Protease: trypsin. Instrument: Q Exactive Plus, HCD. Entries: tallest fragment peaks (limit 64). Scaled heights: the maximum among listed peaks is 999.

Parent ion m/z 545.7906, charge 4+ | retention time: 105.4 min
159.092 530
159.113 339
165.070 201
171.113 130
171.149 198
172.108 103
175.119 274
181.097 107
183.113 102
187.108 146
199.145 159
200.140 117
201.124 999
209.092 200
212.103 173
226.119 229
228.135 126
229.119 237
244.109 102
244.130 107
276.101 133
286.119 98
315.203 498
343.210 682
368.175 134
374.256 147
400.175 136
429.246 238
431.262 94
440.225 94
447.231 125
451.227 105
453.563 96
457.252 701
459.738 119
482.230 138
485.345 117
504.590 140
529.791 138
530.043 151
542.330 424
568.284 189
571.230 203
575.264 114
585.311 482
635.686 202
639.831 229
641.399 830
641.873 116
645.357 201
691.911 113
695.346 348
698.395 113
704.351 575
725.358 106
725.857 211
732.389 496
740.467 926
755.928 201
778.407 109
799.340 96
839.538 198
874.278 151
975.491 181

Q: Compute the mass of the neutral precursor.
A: In daltons, 2179.133, from (m/z − 1.00728) × 4.

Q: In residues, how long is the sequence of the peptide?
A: Number of residues: 20.

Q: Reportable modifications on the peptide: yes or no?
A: Yes - oxidation on M1.

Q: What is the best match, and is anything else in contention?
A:
1) M[Oxidation]QTGHVEVEADKVVVLNPAK - 99%

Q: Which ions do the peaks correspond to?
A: 315.203 y3 | 429.246 y4 | 542.330 y5 | 641.399 y6 | 740.467 y7 | 839.538 y8 | 641.873 y12++ | 755.928 y14++ | 635.686 y18+++ | 276.101 b2 | 571.230 b5 | 286.119 b5++ | 799.340 b7 | 400.175 b7++ | 200.140 y2-H2O | 201.124 y2-NH3 | 212.103 b2-CH4SO | 529.791 prec-CH4SO++++ | 530.043 prec-CH4SO++++ isotope

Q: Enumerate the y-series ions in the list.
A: y3, y4, y5, y6, y7, y8, y12, y14 and y18.